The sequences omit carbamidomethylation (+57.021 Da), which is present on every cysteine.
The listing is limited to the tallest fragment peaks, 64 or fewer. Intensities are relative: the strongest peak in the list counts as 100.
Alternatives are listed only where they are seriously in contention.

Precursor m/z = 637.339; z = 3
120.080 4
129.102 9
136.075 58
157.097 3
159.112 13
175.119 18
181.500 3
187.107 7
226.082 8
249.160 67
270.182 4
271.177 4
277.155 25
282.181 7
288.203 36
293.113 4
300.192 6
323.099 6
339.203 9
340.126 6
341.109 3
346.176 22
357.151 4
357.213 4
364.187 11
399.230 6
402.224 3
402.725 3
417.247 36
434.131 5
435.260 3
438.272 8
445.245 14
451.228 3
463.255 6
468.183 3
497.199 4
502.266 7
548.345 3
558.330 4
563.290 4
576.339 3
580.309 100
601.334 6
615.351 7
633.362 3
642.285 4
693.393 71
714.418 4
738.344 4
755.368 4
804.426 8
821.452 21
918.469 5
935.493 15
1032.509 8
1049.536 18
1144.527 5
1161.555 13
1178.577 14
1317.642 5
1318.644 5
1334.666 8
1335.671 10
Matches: {"YLSVLGVENNQLYELR": "almost certain, 99%"}
Modified residues: none
Calculated mass: 1908.9945 Da
Bond coverage: 14 of 15
From protein: PsbP domain-containing protein 1 (KIW84_030677, A0A9D5AUA0)
Organism: Pisum sativum
Order not fixed by the main ion series: Y1-L2
Explained peaks: 580.309 [y4], 693.393 [y5], 249.160 [a2], 136.075 [imm(Y)], 288.203 [y2], 417.247 [y3], 277.155 [b2], 346.176 [b3-H2O], 821.452 [y6], 1049.536 [y8], 175.119 [y1], 935.493 [y7], 445.245 [b4-H2O], 1178.577 [y9], 1161.555 [y9-NH3], 159.112 [internal SV-CO], 364.187 [b3], 1335.671 [y11 isotope], 129.102 [internal GV-CO], 1032.509 [y8-NH3], 1334.666 [y11], 804.426 [y6-NH3], 187.107 [internal SV], 282.181 [internal LSV-H2O], 615.351 [b6-H2O], 463.255 [b4], 300.192 [internal LSV], 918.469 [y7-NH3], 1318.644 [y11-NH3 isotope], 1317.642 [y11-NH3], 357.213 [internal SVLG], 714.418 [b7-H2O], 271.177 [y2-NH3], 357.151 [internal NNQ], 293.113 [internal YE], 558.330 [b5-H2O], 270.182 [internal VLG], 548.345 [a5], 576.339 [b5], 633.362 [b6], 402.224 [y6-H2O++], 157.097 [internal GV], 435.260 [a4]

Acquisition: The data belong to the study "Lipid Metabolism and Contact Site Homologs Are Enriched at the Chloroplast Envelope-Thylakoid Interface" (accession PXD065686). Derived from Lathyrus oleraceus. Enzymatic digestion was performed using trypsin. The mass spectrometer used for acquisition was Orbitrap Eclipse.